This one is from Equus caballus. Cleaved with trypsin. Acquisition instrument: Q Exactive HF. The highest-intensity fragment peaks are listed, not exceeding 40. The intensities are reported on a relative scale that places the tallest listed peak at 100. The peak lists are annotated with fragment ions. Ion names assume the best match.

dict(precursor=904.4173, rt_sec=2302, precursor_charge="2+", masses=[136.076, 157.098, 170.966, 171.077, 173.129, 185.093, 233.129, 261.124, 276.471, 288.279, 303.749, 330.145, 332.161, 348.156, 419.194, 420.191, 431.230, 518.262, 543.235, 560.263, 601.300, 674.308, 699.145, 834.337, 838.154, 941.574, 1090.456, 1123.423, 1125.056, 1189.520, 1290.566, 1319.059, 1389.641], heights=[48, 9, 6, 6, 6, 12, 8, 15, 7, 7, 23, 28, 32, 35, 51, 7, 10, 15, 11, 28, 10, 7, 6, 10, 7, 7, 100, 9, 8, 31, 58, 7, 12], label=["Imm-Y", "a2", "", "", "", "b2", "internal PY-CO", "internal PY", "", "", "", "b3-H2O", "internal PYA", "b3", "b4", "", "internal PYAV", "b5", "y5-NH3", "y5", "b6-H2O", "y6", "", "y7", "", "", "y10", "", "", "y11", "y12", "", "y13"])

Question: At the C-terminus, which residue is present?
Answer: R = arginine.

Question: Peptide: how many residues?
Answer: 17 residues.

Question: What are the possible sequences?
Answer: SPYAVTVGQAC[Carbamidomethyl]NPGAC[Carbamidomethyl]R
ID confidence: near certain
Alternatives: nothing close

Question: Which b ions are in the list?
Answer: b2, b3, b4 and b5.